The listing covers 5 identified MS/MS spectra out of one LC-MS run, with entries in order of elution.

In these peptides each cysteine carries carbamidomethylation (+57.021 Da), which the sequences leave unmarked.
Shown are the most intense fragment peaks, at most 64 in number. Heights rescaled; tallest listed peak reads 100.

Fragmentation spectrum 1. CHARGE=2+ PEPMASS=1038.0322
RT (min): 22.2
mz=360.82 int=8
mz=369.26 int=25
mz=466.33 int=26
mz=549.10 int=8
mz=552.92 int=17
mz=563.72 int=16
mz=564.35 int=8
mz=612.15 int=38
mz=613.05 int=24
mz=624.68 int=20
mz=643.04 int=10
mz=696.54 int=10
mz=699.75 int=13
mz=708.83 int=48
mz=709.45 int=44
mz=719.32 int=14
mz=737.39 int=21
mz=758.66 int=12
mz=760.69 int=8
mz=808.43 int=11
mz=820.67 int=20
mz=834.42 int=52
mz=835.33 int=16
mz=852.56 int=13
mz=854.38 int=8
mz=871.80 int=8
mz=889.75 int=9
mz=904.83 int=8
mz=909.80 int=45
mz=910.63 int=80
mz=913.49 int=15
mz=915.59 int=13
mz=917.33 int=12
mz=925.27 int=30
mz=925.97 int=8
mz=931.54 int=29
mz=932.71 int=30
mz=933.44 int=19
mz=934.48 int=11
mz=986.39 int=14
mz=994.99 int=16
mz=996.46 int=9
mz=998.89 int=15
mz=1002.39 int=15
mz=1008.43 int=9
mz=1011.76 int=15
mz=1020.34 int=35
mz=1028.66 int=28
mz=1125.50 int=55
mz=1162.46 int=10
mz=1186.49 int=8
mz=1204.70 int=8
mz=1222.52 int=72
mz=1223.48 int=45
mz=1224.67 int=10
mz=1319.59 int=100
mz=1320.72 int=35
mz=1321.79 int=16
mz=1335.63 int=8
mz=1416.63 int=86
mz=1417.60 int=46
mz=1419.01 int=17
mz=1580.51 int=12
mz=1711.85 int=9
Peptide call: ILASNCPPPPPPPPGSPSHR - 99%
PTMs: only the fixed ones
Observed mass: 2074.050 Da
Labelled peaks: 612.15 = y(12) 2+ | 708.83 = y(14) 2+ | 719.32 = y(7)-H2O | 737.39 = y(7) | 834.42 = y(8) | 889.75 = y(17) 2+ | 913.49 = y(9)-H2O | 925.27 = y(18) 2+ | 931.54 = y(9) | 933.44 = b(9)-NH3 | 934.48 = b(9)-NH3 isotope | 1028.66 = y(10) | 1125.50 = y(11) | 1204.70 = y(12)-H2O | 1222.52 = y(12) | 1223.48 = y(12) isotope | 1319.59 = y(13) | 1320.72 = y(13) isotope | 1416.63 = y(14) | 1417.60 = y(14) isotope

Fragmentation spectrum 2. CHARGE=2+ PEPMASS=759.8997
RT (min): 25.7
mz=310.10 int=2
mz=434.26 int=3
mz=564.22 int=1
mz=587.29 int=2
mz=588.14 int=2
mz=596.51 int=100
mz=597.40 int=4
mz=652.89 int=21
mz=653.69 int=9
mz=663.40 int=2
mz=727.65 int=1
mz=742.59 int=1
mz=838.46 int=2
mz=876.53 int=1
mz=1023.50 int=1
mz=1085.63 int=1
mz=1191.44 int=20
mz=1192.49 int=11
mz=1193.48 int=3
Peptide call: LTIPAM[Oxidation]NVNDSVTK - 90%
PTMs: oxidation on M6
Observed mass: 1517.785 Da
Labelled peaks: 434.26 = y(4) | 596.51 = y(11) 2+ | 652.89 = y(12) 2+ | 663.40 = y(6) | 838.46 = b(8)-H2O | 1085.63 = b(10) | 1191.44 = y(11) | 1192.49 = y(11) isotope

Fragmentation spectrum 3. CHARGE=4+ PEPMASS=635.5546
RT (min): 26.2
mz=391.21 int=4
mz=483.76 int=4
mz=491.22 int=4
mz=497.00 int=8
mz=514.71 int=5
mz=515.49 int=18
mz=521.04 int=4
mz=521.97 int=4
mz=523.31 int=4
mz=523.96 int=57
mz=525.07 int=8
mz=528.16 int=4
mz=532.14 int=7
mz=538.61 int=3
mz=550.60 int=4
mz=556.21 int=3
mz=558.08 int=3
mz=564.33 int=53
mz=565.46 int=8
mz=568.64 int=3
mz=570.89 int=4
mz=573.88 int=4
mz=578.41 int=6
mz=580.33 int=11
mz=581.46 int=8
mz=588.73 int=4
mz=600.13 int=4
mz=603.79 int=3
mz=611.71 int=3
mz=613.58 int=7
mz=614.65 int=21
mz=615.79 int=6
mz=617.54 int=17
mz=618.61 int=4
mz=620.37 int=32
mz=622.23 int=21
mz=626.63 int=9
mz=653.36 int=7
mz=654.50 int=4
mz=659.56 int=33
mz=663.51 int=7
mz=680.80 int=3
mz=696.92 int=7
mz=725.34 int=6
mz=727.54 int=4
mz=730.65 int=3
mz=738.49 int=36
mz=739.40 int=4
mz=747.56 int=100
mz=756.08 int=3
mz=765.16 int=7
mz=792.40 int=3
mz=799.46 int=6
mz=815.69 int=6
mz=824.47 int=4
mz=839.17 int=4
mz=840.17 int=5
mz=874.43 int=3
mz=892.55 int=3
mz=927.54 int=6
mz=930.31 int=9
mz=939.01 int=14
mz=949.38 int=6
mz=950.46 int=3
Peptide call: SIEM[Oxidation]HHEQLAEATPGDNVGFNVK - 90%
PTMs: oxidation on M4
Observed mass: 2538.189 Da
Labelled peaks: 523.96 = y(10) 2+ | 564.33 = y(5) | 565.46 = y(5) isotope | 626.63 = b(17) 3+ | 659.56 = b(18) 3+ | 663.51 = y(6) | 738.49 = b(13)-H2O 2+ | 747.56 = b(13) 2+ | 892.55 = y(8) | 930.31 = b(17)-H2O 2+ or b(17)-NH3 2+ | 939.01 = b(17) 2+

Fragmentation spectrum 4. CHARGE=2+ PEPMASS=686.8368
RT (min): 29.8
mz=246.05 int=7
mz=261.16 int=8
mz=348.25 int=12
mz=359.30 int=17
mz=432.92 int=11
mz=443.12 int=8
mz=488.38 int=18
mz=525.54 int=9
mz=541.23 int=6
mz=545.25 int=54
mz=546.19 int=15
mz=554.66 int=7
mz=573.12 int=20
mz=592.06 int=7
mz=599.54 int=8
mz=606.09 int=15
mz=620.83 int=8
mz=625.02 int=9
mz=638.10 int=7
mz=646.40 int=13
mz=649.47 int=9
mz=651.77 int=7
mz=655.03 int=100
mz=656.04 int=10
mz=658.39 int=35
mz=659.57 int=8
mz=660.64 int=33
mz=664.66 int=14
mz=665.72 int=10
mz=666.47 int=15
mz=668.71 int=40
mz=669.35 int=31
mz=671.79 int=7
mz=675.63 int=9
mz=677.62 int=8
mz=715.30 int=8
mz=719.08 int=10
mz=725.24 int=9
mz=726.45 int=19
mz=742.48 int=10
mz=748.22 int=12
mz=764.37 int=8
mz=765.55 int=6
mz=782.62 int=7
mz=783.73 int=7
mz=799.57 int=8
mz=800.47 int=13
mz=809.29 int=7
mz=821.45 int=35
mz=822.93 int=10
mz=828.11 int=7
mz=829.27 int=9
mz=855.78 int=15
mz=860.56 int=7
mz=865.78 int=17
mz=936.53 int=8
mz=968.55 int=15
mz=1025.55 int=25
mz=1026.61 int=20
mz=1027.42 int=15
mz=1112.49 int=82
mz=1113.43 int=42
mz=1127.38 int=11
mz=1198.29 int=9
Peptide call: M[Oxidation]ISGM[Oxidation]YLGEIAR - 99%
PTMs: oxidation on M1 and oxidation on M5
Observed mass: 1371.659 Da
Labelled peaks: 246.05 = y(2) | 261.16 = b(2) | 348.25 = b(3) | 359.30 = y(3) | 488.38 = y(4) | 545.25 = y(5) | 546.19 = y(5) isotope | 658.39 = y(6) | 659.57 = y(6) isotope | 715.30 = b(6) | 821.45 = y(7) | 968.55 = y(8) | 1025.55 = y(9) | 1026.61 = y(9) isotope | 1112.49 = y(10) | 1113.43 = y(10) isotope

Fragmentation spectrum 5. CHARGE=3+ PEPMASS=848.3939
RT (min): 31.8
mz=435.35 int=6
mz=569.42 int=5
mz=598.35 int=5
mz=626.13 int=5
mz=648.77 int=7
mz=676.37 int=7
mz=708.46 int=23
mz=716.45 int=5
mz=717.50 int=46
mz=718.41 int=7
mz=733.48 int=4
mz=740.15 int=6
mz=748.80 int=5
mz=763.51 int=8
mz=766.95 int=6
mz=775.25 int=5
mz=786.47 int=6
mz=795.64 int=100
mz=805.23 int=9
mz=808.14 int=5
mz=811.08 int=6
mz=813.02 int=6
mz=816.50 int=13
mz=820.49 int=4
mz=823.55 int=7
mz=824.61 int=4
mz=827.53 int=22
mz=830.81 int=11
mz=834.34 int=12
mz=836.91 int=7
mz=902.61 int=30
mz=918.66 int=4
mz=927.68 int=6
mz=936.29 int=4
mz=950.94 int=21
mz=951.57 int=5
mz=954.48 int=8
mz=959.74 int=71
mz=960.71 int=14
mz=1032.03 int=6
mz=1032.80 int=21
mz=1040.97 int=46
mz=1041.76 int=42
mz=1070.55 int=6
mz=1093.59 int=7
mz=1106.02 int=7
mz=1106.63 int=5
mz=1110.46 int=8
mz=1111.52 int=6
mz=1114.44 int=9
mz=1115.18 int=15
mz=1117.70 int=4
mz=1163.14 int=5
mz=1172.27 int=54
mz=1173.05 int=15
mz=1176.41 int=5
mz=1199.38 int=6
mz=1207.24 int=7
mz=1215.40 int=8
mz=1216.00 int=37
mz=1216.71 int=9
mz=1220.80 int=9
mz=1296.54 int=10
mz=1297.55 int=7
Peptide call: ISDFYNTIGVHPTSAEELCSM[Oxidation]R - 99%
PTMs: oxidation on M21
Observed mass: 2542.160 Da
Labelled peaks: 569.42 = y(4) | 648.77 = y(11) 2+ | 708.46 = y(12)-H2O 2+ | 717.50 = y(12) 2+ | 795.64 = y(14) 2+ | 902.61 = y(16) 2+ | 950.94 = y(17)-NH3 2+ or y(17)-H2O 2+ | 954.48 = b(8) | 959.74 = y(17) 2+ | 1040.97 = y(18) 2+ | 1093.59 = b(10)-NH3 | 1110.46 = b(10) | 1114.44 = y(19) 2+ | 1172.27 = y(20) 2+ | 1199.38 = y(10) | 1216.00 = y(21) 2+ | 1296.54 = y(11) | 1297.55 = y(11) isotope

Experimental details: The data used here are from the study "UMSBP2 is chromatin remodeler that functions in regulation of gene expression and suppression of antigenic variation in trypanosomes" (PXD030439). The sample is from Trypanosoma brucei. Sample details: material: cell lysate; treatment: affinity pull-down with TbUMSBP2 bait; extract: high-salt eluate, SDS-PAGE gel band, tryptic digest. enzyme=trypsin. Precursors were fragmented using CID; instrument: LTQ Orbitrap. Expect fragment mass errors of up to 0.5 m/z.